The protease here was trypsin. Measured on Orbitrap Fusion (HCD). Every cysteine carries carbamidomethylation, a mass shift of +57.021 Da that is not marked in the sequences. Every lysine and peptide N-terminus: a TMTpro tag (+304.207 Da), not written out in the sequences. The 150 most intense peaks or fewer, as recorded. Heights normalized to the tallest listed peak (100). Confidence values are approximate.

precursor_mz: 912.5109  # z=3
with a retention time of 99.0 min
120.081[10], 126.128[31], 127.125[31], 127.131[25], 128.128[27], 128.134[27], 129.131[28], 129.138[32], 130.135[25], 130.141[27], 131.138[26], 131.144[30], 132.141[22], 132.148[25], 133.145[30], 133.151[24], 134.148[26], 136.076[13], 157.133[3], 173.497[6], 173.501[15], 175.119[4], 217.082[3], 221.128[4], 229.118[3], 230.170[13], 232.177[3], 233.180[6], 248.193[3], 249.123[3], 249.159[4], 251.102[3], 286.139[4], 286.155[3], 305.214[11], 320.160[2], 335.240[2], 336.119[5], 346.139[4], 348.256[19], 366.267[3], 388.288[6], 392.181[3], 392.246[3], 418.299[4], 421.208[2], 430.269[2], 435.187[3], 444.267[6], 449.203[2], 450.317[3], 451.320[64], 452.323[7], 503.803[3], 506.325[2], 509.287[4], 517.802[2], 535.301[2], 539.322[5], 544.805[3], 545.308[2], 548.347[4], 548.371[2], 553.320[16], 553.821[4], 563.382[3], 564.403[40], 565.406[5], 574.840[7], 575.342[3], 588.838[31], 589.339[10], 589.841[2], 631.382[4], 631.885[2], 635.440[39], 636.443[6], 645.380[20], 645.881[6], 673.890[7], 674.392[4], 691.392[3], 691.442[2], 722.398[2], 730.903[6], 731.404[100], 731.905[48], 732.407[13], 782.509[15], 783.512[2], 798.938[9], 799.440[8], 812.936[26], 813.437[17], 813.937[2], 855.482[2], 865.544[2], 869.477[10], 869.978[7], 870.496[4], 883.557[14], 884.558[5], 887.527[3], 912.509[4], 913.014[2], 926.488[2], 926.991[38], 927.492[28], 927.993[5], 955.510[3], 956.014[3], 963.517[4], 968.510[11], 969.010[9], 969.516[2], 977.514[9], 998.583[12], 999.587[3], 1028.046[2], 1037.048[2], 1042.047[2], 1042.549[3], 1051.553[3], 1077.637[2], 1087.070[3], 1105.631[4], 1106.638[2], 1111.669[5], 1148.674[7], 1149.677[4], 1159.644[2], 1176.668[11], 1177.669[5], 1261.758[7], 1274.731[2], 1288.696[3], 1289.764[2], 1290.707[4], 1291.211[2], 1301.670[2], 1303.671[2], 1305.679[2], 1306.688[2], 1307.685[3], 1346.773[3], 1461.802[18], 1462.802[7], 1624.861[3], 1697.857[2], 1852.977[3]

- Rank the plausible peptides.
  SRPLEFAAIGDYLDTFALK, very strong

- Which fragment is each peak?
  120.081 (F immonium); 126.128 (tag reporter); 127.125 (tag reporter); 127.131 (tag reporter); 128.128 (tag reporter); 128.134 (tag reporter); 129.131 (tag reporter); 129.138 (tag reporter); 130.135 (tag reporter); 130.141 (tag reporter); 131.138 (tag reporter); 131.144 (tag reporter); 132.141 (tag reporter); 132.148 (tag reporter); 133.145 (tag reporter); 133.151 (tag reporter); 134.148 (tag reporter); 136.076 (Y immonium); 217.082 (DT internal); 221.128 (TF-CO internal); 229.118 (LD internal); 249.123 (TF internal); 286.139 (IGD internal); 305.214 (tag ion); 320.160 (TFA internal); 336.119 (GDY internal); 392.181 (DYL internal); 392.246 (b1); 435.187 (DTFA internal); 444.267 (b5++); 449.203 (IGDY internal); 451.320 (y1); 452.323 (y1 isotope); 509.287 (b6-NH3++); 517.802 (b6++); 544.805 (b7-NH3++); 545.308 (b7-NH3++ isotope); 548.347 (b2); 553.320 (b7++); 553.821 (b7++ isotope); 564.403 (y2); 565.406 (y2 isotope); 588.838 (b8++); 589.339 (b8++ isotope); 589.841 (b8++ 2nd isotope); 635.440 (y3); 636.443 (y3 isotope); 645.380 (b9++); 645.881 (b9++ isotope); 673.890 (b10++); 674.392 (b10++ isotope); 722.398 (b11-H2O++); 731.404 (b11++); 731.905 (b11++ isotope); 732.407 (b11++ 2nd isotope); 782.509 (y4); 783.512 (y4 isotope); 812.936 (b12++); 813.437 (b12++ isotope); 813.937 (b12++ 2nd isotope); 865.544 (y5-H2O); 869.477 (b13++); 869.978 (b13++ isotope); 870.496 (b5-NH3); 883.557 (y5); 884.558 (y5 isotope); 887.527 (b5); 912.509 (precursor+++); 926.991 (b14++); 927.492 (b14++ isotope); 927.993 (b14++ 2nd isotope); 968.510 (b15-H2O++); 969.010 (b15-H2O++ isotope); 969.516 (b15-H2O++ 2nd isotope); 977.514 (b15++); 998.583 (y6); 999.587 (y6 isotope); 1042.047 (b16-H2O++); 1042.549 (b16-H2O++ isotope); 1077.637 (a7); 1105.631 (b7); 1106.638 (b7 isotope); 1111.669 (y7); 1148.674 (a8); 1149.677 (a8 isotope); 1159.644 (b8-NH3); 1176.668 (b8); 1177.669 (b8 isotope); 1274.731 (y8); 1346.773 (b10); 1461.802 (b11); 1462.802 (b11 isotope); 1624.861 (b12); 1852.977 (b14)

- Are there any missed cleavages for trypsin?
  Zero missed sites.

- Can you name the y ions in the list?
  y1, y2, y3, y4, y5, y6, y7 and y8.

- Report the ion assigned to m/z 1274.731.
  m/z 1274.731, ion y8, the last 8 residues (YLDTFALK), charge 1+.

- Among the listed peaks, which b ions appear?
  b1, b2, b5, b6, b7, b8, b9, b10, b11, b12, b13, b14 and b15.